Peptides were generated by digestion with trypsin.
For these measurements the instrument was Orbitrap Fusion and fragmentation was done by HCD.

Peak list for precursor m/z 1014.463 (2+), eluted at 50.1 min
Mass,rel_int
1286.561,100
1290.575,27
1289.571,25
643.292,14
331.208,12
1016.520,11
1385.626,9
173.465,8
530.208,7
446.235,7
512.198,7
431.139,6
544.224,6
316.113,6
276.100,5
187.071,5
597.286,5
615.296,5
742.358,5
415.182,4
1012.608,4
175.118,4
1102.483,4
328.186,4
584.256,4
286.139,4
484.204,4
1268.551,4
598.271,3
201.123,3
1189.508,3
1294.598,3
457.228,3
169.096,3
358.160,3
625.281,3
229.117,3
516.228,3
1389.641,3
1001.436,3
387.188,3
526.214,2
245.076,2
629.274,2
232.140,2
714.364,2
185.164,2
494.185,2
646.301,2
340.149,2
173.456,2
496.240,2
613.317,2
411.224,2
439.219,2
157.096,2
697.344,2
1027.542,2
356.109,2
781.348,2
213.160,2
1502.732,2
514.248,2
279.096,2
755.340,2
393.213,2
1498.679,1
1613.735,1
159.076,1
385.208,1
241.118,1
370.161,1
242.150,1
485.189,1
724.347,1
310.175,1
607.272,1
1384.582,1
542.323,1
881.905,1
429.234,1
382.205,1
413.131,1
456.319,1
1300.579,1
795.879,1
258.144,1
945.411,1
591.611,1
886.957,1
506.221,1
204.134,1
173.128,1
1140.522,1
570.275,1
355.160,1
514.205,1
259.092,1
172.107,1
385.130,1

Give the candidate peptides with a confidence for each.
VGEEDLVPSTGYGYDDVGR [firm]

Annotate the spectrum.
y1 175.118; y2 232.140; y3 331.208; y4 446.235; y7 781.348; y9 1001.436; y10 1102.483; y11 1189.508; y12 1286.561; y13 1385.626; y15 1613.735; b2 157.096; b3 286.139; b4 415.182; b5 530.208; b6 643.292; b7 742.358; y12-H2O 1268.551; b5-H2O 512.198; b6-H2O 625.281; b7-H2O 724.347; a3 258.144; a4 387.188; a6 615.296; a7 714.364; int. TG 159.076; int. LV-CO 185.164; int. GE 187.071; int. DL-CO 201.123; int. LV 213.160; int. DL 229.117; int. ED 245.076; int. EE 259.092; int. YD 279.096; int. GEE 316.113; int. DLV 328.186; int. EDL-H2O 340.149; int. EDL 358.160; int. VPST 385.208; int. GEED 431.139; int. EDLV 457.228; int. PSTGY 506.221

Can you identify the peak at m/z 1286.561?
Peak at m/z 1286.561, assigned y12: the last 12 residues (PSTGYGYDDVGR), charge 1+.

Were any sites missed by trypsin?
No.

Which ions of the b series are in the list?
b2, b3, b4, b5, b6 and b7.